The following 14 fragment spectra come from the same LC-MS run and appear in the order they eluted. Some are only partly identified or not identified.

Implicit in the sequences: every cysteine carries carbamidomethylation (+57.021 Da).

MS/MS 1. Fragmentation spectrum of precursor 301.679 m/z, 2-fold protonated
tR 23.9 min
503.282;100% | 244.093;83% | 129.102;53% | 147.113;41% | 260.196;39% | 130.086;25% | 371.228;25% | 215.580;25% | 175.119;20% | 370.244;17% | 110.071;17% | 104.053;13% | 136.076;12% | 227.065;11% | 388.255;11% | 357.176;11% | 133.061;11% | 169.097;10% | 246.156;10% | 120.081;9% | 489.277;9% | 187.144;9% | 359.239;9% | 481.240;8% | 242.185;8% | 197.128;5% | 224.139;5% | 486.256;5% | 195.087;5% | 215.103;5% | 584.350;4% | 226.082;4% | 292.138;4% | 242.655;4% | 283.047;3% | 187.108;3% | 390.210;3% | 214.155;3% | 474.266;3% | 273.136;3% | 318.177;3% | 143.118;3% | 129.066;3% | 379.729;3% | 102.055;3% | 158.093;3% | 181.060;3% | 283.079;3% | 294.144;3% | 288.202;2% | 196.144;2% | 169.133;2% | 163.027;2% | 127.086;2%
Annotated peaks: none
Top candidate: not identified

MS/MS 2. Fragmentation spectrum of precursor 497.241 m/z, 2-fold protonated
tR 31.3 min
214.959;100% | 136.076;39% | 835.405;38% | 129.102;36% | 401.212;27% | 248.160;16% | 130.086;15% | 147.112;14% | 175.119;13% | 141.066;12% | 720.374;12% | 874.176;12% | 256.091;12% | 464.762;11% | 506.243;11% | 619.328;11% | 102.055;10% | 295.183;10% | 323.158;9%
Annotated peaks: 835.405 is y7, 129.102 is y1-H2O, 248.160 is y2, 130.086 is y1-NH3, 147.112 is y1, 141.066 is b2-H2O, 720.374 is y6, 256.091 is b3-H2O, 506.243 is y4, 619.328 is y5, 102.055 is imm. E
Top candidate: GTDTLEETK - confident, 99%
Elemental formula: C40H68N10O19
Share of listed intensity explained: 46%
Order not fixed by the main ion series: G1-T2

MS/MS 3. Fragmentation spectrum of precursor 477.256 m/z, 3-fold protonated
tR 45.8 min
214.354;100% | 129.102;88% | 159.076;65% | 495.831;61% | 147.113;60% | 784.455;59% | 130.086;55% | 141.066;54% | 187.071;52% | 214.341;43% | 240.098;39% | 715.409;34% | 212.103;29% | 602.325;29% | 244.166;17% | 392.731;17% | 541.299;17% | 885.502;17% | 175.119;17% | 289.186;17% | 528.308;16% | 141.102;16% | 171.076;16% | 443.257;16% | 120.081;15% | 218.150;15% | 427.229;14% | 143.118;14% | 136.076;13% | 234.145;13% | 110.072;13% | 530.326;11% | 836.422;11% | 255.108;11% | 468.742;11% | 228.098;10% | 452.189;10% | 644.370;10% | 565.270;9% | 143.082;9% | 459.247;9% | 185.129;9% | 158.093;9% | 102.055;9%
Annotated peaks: 129.102 is y1-H2O, 159.076 is a2, 147.113 is y1, 784.455 is y7, 130.086 is y1-NH3, 187.071 is b2, 244.166 is y2, 392.731 is y7^2, 541.299 is PDKVT internal, 885.502 is y8, 528.308 is y10^2, 443.257 is y8^2, 102.055 is imm. E
Top candidate: GESTGITPDKVTPK - probable, 90%
Elemental formula: C61H104N16O23
Share of listed intensity explained: 42%
Order not fixed by the main ion series: G1-E2, S3-T4, G5-I6, P8-T12

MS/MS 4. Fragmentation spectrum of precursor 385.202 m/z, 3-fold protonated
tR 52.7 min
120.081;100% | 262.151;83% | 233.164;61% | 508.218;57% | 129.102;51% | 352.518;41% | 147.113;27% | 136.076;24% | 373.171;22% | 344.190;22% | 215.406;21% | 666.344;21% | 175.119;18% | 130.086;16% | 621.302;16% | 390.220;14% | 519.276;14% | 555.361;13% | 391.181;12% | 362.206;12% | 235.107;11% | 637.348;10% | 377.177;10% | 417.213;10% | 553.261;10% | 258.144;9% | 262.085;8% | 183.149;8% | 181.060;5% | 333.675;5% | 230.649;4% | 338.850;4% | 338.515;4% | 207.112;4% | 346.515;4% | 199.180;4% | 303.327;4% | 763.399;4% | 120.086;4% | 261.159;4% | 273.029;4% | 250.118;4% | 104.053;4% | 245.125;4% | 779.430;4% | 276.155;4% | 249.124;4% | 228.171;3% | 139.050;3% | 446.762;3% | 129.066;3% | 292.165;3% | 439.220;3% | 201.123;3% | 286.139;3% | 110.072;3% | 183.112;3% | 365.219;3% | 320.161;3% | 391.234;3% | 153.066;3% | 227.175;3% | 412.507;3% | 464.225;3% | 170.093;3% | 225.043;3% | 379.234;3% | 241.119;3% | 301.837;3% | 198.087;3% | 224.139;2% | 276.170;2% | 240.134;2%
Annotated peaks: 120.081 is imm. F, 129.102 is y1-H2O, 147.113 is y1, 373.171 is y3-H2O, 666.344 is y5, 130.086 is y1-NH3, 390.220 is y6^2, 519.276 is y4, 391.181 is y3, 262.085 is b2, 333.675 is y5^2, 104.053 is imm. M, 779.430 is y6, 446.762 is y7^2, 198.087 is b2-CH4SO
Top candidate: NM[Oxidation]LIFKEDK - probable, 90%
Elemental formula: C51H84N12O16S
Share of listed intensity explained: 35%
Order not fixed by the main ion series: N1-M2, E7-D8

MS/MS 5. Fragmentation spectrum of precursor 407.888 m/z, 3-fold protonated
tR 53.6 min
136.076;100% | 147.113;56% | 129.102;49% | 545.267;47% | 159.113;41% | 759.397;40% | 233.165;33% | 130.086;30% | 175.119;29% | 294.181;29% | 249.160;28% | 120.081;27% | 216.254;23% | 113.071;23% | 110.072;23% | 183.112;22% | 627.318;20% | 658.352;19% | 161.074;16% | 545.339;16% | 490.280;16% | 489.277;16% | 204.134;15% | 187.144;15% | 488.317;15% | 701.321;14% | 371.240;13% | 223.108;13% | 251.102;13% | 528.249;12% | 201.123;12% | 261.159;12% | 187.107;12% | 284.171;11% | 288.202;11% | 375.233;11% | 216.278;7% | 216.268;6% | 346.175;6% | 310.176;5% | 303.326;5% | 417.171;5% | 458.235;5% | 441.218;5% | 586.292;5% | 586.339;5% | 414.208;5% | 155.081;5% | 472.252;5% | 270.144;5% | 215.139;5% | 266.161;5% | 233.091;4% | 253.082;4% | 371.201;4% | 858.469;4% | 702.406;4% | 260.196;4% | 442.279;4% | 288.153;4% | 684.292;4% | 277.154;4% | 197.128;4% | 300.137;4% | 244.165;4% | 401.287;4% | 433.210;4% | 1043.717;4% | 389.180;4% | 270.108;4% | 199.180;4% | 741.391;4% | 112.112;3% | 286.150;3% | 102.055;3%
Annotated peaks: 136.076 is imm. Y, 147.113 is y1, 129.102 is y1-H2O, 545.267 is y5, 759.397 is y7, 130.086 is y1-NH3, 249.160 is a2, 110.072 is imm. H, 658.352 is y6, 284.171 is y2, 346.175 is b3-H2O, 458.235 is y4, 270.144 is SVT-H2O internal, 266.161 is y2-H2O, 371.201 is y3, 858.469 is y8, 288.153 is SVT internal, 277.154 is b2, 741.391 is y7-H2O
Top candidate: IYSVTLSSSHK - confident, 99%
Elemental formula: C54H88N14O18
Share of listed intensity explained: 42%
Order not fixed by the main ion series: I1-Y2

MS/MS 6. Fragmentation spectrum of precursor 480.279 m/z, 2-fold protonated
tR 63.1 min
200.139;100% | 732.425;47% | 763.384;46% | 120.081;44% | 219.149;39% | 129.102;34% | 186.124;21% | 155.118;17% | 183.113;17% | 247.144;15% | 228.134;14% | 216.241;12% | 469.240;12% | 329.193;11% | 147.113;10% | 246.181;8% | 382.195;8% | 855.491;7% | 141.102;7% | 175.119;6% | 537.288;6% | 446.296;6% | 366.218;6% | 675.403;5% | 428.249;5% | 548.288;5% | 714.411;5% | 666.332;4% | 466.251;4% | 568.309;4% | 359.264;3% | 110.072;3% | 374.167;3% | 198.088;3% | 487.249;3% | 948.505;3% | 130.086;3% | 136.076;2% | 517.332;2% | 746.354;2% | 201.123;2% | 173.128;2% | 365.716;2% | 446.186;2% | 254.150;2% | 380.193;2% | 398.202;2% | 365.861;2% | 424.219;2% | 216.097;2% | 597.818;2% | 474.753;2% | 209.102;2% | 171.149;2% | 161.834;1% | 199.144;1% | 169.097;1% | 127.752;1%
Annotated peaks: 200.139 is a2, 732.425 is y8, 129.102 is y1-H2O, 228.134 is b2, 147.113 is y1, 246.181 is y2, 446.296 is y4, 675.403 is y7, 714.411 is y8-H2O, 359.264 is y3, 198.088 is GSA-H2O internal, 130.086 is y1-NH3, 517.332 is y5, 216.097 is GSA internal
Top candidate: NIGSAASLVK - confident, 98%
Elemental formula: C41H74N12O14
Share of listed intensity explained: 41%
Order not fixed by the main ion series: N1-I2, S4-A5

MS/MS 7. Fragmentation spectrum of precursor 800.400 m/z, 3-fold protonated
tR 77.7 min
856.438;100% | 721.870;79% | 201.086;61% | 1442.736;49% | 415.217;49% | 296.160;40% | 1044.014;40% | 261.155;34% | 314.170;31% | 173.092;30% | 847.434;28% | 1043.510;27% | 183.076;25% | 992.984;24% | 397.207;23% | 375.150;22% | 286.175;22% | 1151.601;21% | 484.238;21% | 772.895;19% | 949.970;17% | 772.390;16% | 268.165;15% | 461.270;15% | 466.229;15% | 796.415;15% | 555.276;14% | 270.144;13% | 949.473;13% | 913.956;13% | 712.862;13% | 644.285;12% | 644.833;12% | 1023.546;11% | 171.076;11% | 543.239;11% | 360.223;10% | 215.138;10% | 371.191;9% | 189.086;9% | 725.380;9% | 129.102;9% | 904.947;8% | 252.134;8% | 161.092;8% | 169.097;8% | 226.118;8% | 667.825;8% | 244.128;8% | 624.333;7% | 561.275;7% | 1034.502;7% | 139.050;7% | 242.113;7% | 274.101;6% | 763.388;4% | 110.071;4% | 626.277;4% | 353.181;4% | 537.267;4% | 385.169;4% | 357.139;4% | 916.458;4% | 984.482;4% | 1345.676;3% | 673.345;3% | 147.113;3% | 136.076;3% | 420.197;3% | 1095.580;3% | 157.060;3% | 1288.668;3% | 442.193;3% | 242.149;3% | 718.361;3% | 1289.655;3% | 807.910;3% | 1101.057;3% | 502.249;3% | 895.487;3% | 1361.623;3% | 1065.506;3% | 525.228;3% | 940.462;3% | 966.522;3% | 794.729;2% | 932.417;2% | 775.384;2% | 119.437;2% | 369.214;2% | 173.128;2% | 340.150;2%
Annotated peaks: none
Top candidate: no reliable match

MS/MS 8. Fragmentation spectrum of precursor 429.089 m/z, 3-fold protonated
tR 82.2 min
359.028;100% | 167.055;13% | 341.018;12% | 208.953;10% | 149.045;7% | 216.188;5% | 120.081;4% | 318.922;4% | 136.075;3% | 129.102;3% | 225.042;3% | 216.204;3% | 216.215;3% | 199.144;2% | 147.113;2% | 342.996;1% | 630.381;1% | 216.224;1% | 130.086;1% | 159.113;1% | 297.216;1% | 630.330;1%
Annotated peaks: none
Top candidate: none found

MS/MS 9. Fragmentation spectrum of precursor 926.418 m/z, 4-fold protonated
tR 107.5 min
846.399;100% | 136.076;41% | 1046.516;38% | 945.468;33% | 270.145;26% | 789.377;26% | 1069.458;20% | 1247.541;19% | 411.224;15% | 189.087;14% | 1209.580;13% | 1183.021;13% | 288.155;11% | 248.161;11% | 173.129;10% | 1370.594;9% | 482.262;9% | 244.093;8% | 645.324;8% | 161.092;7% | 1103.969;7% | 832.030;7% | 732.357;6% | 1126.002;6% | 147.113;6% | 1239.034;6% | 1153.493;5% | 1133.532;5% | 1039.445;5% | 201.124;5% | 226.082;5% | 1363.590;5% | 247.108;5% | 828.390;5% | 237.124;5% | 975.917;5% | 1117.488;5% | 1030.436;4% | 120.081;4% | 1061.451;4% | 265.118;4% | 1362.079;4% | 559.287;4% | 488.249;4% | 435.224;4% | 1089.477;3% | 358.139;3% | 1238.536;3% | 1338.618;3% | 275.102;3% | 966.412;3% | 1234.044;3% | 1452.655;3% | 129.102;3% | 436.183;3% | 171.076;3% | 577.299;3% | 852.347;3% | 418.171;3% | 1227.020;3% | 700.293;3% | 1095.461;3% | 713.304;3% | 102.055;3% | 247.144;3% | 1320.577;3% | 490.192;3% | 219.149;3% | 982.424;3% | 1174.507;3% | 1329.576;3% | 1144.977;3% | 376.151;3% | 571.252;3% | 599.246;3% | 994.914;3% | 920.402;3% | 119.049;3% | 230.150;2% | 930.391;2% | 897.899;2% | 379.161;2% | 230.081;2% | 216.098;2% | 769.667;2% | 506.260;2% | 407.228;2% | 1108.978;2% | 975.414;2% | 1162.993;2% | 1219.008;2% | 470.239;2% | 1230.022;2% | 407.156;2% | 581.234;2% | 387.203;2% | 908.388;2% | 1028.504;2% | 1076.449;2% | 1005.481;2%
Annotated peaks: none
Top candidate: unidentified

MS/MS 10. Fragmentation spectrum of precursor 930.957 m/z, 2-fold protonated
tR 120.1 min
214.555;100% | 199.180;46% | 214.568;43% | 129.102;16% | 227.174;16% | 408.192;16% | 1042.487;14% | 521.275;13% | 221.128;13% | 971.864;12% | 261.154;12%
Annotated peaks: 199.180 is a2, 129.102 is y1-H2O, 227.174 is b2, 408.192 is y3, 1042.487 is y8, 521.275 is y4, 261.154 is y2
Top candidate: LITFDTQTEQYLM[Oxidation]NK - probable, 90%
Elemental formula: C82H129N19O28S
Share of listed intensity explained: 44%
Order not fixed by the main ion series: T3-Q7, T8-Y11, N14-K15

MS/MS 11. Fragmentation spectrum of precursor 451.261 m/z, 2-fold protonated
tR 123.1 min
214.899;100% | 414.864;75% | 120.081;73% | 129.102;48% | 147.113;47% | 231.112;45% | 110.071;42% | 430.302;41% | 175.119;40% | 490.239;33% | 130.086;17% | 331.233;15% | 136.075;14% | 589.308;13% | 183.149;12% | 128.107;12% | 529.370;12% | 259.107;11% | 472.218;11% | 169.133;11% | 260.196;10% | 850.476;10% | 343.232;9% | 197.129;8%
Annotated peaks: 120.081 is imm. F, 129.102 is y1-H2O, 147.113 is y1, 231.112 is a2, 430.302 is y4, 130.086 is y1-NH3, 331.233 is y3, 529.370 is y5, 259.107 is b2, 472.218 is b5, 260.196 is y2
Top candidate: [Gln->pyro-Glu]-QFGGVVAIK - confident, 98%
Elemental formula: C43H68N10O11
Share of listed intensity explained: 47%
Order not fixed by the main ion series: Q1-F2

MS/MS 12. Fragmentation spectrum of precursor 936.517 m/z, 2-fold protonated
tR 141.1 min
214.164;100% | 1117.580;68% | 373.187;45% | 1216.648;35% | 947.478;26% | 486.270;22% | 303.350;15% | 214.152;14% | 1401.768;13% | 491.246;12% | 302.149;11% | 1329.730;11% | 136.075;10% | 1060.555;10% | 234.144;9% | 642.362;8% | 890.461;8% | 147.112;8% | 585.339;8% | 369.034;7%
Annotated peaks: 1117.580 is y11, 373.187 is PGFA internal, 1216.648 is y12, 947.478 is y9, 486.270 is PGFAI internal, 491.246 is y4, 302.149 is PGF internal, 1329.730 is y13, 1060.555 is y10, 234.144 is y2, 890.461 is y8, 147.112 is y1, 585.339 is PGFAIV internal
Top candidate: GLPGFAIVGLGSQAIQESK - confident, 99%
Elemental formula: C84H138N22O26
Share of listed intensity explained: 62%
Order not fixed by the main ion series: G1-A6, S12-I15, Q16-E17

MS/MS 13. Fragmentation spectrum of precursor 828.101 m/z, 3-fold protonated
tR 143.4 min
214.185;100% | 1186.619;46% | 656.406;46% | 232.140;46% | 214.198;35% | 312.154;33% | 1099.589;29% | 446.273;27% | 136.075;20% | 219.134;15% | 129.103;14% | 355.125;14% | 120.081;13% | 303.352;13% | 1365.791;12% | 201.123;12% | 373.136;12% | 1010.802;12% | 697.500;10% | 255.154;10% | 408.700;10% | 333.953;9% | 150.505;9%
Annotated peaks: 1186.619 is y12, 656.406 is y6, 232.140 is y2, 1099.589 is y11, 446.273 is y4, 355.125 is b4-H2O, 201.123 is SI internal, 373.136 is b4
Top candidate: EGADVGGGASILGVLSGTNGNPITIGR - possible, 60%

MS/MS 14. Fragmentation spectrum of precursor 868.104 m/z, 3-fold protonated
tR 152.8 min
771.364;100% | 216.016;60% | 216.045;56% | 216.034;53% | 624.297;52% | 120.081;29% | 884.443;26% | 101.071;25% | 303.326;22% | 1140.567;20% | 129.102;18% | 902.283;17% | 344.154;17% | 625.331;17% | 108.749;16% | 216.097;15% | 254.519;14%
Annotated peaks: 771.364 is y7, 624.297 is y6, 120.081 is imm. F, 884.443 is y8, 101.071 is imm. Q, 1140.567 is y11, 129.102 is y1-H2O, 344.154 is b3, 625.331 is b6, 216.097 is b2
Top candidate: TNQPAIFFTLNSQGAQIFGDFTGK - probable, 90%
Elemental formula: C119H176N30O36
Share of listed intensity explained: 57%
Order not fixed by the main ion series: T1-N2, P4-I6, F7-Q13, G14-Q16, G19-K24

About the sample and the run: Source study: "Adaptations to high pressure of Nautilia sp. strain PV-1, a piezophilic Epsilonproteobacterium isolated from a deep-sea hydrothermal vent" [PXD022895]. Species of origin: Nautilia sp. PV-1. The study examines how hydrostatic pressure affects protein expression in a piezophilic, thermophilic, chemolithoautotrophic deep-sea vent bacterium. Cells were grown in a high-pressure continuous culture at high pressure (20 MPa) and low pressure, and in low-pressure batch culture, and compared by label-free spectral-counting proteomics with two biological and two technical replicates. Sample details: strain: PV-1; material: cells; genome: NZ_CP026530. Cleaved with trypsin. The experiment used Q Exactive HF as its mass spectrometer.